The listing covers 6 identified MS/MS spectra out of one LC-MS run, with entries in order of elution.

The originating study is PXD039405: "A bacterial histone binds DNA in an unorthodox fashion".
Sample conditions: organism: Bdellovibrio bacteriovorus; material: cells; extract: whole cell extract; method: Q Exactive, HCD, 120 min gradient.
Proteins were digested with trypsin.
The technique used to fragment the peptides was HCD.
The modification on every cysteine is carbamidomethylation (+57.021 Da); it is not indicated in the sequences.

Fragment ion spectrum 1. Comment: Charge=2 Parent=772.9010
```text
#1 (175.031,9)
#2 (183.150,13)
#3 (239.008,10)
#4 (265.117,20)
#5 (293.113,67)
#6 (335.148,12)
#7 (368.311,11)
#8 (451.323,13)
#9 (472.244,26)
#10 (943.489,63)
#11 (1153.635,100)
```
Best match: YEVPLPEVGEEKR
How sure: 90%
Chemical formula: C69H109N17O23
Observed mass: 1543.787 Da
Fragment assignments: a2+ (265.12), b2+ (293.11), y8++ (472.24), y8+ (943.49), y10+ (1153.64)

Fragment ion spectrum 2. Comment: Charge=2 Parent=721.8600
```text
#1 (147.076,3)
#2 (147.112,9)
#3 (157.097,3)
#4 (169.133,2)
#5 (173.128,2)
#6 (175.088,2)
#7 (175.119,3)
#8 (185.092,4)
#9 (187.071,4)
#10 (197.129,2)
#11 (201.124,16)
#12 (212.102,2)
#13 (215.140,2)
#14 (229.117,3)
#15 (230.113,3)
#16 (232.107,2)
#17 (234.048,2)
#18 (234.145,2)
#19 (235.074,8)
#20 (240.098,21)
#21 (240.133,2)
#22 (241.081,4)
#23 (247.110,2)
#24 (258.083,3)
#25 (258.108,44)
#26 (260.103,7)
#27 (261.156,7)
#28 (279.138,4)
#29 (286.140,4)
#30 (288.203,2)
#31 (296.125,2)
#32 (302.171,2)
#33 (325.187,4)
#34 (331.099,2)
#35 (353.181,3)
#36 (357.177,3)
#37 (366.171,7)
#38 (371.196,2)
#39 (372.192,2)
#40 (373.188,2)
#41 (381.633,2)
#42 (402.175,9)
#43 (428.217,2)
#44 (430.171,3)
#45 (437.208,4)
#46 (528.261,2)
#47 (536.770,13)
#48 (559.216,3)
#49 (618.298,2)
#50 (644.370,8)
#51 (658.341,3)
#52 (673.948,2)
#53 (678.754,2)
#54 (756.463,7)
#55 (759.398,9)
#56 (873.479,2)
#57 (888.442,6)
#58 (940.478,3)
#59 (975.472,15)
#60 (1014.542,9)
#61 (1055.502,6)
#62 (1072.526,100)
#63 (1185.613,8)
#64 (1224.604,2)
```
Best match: EQIPSEDELNLR
How sure: 99%
Chemical formula: C60H99N17O24
Organism: Bdellovibrio bacteriovorus
Observed mass: 1441.705 Da
Fragment assignments: internal PS-CO (157.10), y1+ (175.12), internal PS (185.09), a2+ (230.11), b2-H2O+ (240.10), b2-NH3+ (241.08), b2+ (258.11), y2+ (288.20), b3-H2O+ (353.18), internal ELN (357.18), b3+ (371.20), y9++ (536.77), y5+ (644.37), y6+ (759.40), y7+ (888.44), y8+ (975.47), y9-NH3+ (1055.50), y9+ (1072.53), y10+ (1185.61)

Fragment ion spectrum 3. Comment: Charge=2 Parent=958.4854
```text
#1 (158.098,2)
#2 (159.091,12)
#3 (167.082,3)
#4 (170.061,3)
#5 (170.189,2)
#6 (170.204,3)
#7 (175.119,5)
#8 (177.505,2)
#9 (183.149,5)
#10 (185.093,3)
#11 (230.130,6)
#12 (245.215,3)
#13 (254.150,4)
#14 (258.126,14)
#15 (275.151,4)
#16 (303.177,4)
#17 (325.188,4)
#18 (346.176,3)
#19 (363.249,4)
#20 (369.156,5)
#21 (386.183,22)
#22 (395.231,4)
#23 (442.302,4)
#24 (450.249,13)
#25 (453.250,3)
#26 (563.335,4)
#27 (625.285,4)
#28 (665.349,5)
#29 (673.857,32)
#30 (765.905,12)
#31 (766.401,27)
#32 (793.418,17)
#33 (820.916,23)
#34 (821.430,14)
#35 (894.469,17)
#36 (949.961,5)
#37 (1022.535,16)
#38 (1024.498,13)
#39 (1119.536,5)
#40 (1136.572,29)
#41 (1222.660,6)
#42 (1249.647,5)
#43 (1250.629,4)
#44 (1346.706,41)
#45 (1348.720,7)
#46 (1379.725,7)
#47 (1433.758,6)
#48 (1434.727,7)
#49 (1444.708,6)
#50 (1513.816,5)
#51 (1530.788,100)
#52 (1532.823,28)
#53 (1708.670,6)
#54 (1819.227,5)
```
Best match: WAQPSPINQTTEIFQR
How sure: 99%
Chemical formula: C86H130N24O26
Organism: Bdellovibrio bacteriovorus
Observed mass: 1914.956 Da
Fragment assignments: immonium W (159.09), internal PS-H2O (167.08), y1+ (175.12), internal PS (185.09), a2+ (230.13), b2+ (258.13), y2+ (303.18), internal PIN (325.19), b3-NH3+ (369.16), b3+ (386.18), internal PSPI (395.23), y3+ (450.25), y4+ (563.34), y11-NH3++ (665.35), y11++ (673.86), y13++ (765.91), y6+ (793.42), y14-H2O++ (820.92), y14-NH3++ (821.43), y7+ (894.47), precursor-NH3++ (949.96), y8+ (1022.54), y9-NH3+ (1119.54), y9+ (1136.57), y10+ (1249.65), y11+ (1346.71), y12+ (1433.76), y13+ (1530.79)

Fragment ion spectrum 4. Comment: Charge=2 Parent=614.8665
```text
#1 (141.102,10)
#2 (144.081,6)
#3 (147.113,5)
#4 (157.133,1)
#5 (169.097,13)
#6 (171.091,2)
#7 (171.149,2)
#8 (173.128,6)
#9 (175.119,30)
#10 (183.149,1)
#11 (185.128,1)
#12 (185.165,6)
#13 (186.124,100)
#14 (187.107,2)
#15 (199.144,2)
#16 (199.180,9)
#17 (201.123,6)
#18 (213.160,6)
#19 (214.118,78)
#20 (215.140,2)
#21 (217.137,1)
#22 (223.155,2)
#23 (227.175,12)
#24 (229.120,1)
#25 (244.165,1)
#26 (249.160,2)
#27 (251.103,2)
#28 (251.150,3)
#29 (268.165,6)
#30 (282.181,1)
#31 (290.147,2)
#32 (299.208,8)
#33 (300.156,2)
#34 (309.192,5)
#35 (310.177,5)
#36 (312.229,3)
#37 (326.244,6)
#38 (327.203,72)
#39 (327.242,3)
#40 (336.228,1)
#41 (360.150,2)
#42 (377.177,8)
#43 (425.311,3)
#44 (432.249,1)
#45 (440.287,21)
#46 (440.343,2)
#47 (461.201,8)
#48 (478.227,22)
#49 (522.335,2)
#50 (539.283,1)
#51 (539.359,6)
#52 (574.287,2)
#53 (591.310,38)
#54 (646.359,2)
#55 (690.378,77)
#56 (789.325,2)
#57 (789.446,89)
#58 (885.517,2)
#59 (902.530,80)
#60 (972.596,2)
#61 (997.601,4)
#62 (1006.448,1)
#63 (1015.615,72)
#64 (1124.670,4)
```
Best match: NVLLVVITSDR
How sure: 99%
Chemical formula: C54H97N15O17
Organism: Bdellovibrio bacteriovorus
Observed mass: 1227.718 Da
Fragment assignments: internal VV-CO (171.15), y1+ (175.12), internal VL-CO (185.17), a2+ (186.12), internal VV (199.14), internal LL-CO (199.18), internal VL (213.16), b2+ (214.12), internal IT (215.14), internal LL (227.18), y2+ (290.15), a3+ (299.21), b3-H2O+ (309.19), b3-NH3+ (310.18), internal LVV (312.23), internal VLL (326.24), b3+ (327.20), y3-NH3+ (360.15), y3+ (377.18), internal VLLV (425.31), b4+ (440.29), y4-NH3+ (461.20), y4+ (478.23), b5+ (539.36), y5-NH3+ (574.29), y5+ (591.31), y6+ (690.38), y7+ (789.45), y8+ (902.53), y9-H2O+ (997.60), y9+ (1015.62)

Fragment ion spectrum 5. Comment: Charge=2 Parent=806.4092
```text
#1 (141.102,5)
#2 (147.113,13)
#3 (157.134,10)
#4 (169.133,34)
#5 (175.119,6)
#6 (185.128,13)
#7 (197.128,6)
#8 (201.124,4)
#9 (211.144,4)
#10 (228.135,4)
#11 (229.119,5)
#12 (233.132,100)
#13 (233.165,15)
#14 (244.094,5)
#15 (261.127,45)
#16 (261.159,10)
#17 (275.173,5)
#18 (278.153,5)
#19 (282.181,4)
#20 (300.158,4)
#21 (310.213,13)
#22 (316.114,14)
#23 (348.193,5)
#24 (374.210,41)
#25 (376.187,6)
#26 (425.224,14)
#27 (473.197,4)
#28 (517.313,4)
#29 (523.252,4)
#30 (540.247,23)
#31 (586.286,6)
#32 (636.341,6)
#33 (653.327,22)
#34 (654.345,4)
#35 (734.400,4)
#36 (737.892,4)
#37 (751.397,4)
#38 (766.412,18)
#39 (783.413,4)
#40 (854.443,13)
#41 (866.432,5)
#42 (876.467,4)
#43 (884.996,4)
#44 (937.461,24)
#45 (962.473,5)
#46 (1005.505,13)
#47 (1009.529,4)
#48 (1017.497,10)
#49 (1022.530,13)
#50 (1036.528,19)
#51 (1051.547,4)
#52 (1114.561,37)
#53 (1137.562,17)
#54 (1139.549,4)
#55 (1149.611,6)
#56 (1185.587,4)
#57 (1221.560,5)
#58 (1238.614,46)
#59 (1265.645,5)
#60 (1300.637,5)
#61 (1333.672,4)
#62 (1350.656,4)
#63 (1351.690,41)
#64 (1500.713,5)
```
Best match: M(ox)ILTDQQILDFMK
How sure: 99%
Chemical formula: C71H118N16O22S2
Organism: Bdellovibrio bacteriovorus
Observed mass: 1610.804 Da
Fragment assignments: y1+ (147.11), b2-CH4SO+ (197.13), internal LD-CO (201.12), internal LD (229.12), a2+ (233.13), internal DQ (244.09), b2+ (261.13), y2+ (278.15), b3-CH4SO+ (310.21), b3+ (374.21), internal LDF (376.19), y3+ (425.22), internal TDQQ (473.20), y4+ (540.25), y5+ (653.33), b6-CH4SO+ (654.35), y6+ (766.41), y7-H2O+ (876.47), y8-NH3+ (1005.51), y8+ (1022.53), y9+ (1137.56), y10+ (1238.61), y11-H2O+ (1333.67), y11+ (1351.69)

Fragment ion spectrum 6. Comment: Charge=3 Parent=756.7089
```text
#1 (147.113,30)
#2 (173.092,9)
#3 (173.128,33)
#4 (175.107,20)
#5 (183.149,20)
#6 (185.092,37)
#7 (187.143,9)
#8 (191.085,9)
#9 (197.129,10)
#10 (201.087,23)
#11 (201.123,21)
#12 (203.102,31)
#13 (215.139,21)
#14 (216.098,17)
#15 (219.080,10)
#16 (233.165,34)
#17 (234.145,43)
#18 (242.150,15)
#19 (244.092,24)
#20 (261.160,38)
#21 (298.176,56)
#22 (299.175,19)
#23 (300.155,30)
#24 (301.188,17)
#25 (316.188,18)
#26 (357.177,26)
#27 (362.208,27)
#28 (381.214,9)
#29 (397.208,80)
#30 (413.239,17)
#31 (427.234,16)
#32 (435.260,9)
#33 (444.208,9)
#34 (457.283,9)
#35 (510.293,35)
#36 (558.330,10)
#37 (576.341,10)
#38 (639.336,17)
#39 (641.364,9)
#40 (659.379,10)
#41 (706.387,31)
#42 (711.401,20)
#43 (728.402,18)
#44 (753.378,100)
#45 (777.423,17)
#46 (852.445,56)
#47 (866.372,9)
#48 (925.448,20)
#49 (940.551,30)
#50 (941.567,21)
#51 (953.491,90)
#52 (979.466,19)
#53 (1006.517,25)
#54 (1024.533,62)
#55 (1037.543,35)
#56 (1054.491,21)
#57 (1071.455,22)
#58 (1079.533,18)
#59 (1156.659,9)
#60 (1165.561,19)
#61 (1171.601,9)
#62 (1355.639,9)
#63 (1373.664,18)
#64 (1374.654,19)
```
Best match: TTIFLTSMSDFATVNEIYSK
How sure: 99%
Chemical formula: C102H158N22O34S
Organism: Bdellovibrio bacteriovorus
Observed mass: 2267.105 Da
Fragment assignments: y1+ (147.11), internal AT (173.09), internal TV-CO (173.13), a2+ (175.11), b2-H2O+ (185.09), internal TI-CO (187.14), internal SM-CO (191.09), internal TI-H2O (197.13), internal TV (201.12), b2+ (203.10), internal TI (215.14), internal NE-CO (216.10), internal SM (219.08), internal IF-CO (233.17), y2+ (234.15), internal NE (244.09), internal IF (261.16), b3-H2O+ (298.18), b3+ (316.19), internal NEI (357.18), internal TIF (362.21), y3+ (397.21), internal TVNE (444.21), y4+ (510.29), b5-H2O+ (558.33), b5+ (576.34), y5+ (639.34), b6-H2O+ (659.38), y6+ (753.38), y7+ (852.45), y8+ (953.49), y9-H2O+ (1006.52), y9+ (1024.53), y10+ (1171.60), y12-H2O+ (1355.64), y12+ (1373.66)